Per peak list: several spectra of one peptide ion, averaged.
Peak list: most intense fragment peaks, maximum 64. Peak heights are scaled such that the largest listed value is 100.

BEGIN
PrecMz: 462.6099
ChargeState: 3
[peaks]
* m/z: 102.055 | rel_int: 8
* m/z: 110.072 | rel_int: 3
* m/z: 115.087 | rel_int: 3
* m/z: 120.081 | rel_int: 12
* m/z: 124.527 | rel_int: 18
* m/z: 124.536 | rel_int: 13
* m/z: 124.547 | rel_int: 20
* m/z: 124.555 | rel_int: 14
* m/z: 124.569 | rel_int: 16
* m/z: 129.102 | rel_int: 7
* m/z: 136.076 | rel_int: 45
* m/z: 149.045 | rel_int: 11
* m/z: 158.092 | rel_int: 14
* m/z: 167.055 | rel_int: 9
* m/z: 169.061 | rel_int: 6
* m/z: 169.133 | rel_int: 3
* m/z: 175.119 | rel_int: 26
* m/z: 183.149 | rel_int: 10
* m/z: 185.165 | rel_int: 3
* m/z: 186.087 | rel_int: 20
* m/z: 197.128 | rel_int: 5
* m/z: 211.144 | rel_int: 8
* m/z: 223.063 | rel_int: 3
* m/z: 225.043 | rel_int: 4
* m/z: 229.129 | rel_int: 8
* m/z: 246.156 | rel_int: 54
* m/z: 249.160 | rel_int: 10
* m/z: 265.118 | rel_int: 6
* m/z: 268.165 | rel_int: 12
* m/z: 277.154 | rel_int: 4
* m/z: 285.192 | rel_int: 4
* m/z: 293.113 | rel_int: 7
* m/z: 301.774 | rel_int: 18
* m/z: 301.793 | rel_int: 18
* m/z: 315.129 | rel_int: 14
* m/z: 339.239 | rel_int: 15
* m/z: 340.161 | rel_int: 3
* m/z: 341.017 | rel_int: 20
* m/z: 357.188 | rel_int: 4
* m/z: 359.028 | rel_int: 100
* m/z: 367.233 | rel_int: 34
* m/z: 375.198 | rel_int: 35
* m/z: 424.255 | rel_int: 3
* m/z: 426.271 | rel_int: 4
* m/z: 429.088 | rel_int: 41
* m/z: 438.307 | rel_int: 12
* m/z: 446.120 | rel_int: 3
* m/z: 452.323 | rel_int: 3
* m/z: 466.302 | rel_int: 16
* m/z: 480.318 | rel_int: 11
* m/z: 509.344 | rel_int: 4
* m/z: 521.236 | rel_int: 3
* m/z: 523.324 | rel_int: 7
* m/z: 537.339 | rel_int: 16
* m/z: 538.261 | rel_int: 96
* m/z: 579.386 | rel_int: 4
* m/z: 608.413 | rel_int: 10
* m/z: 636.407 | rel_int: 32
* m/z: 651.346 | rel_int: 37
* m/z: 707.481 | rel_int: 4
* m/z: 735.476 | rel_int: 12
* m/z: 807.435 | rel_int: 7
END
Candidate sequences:
1. VPLGVIGVIYEAR [0.99]
Modifications: none
Chemical formula: C65H108N16O17
Monoisotopic mass: 1384.8078 Da
Cleavages seen: 10 of 12
Protein: Gamma-glutamyl phosphate reductase (proA, P07004)
Location: 110-122
Species: Escherichia coli
Peak labels: 538.261 y4 | 246.156 y2 | 136.076 imm Y | 651.346 y5 | 375.198 y3 | 367.233 b4 | 636.407 b7 | 175.119 y1 | 466.302 b5 | 537.339 internal PLGVIG | 339.239 a4 | 158.092 y1-NH3 | 438.307 a5 | 268.165 internal PLG | 735.476 b8 | 480.318 internal PLGVI | 249.160 internal IY-CO | 183.149 internal PL-CO | 608.413 a7 | 229.129 y2-NH3 | 102.055 imm E | 211.144 internal PL | 807.435 y7 | 293.113 internal YE | 265.118 internal YE-CO | 197.128 b2 | 579.386 b6 | 707.481 a8 | 357.188 y3-H2O | 277.154 internal IY | 521.236 y4-NH3 | 169.133 a2

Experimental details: The sample under study is from Escherichia coli. Spectra were acquired by HCD fragmentation.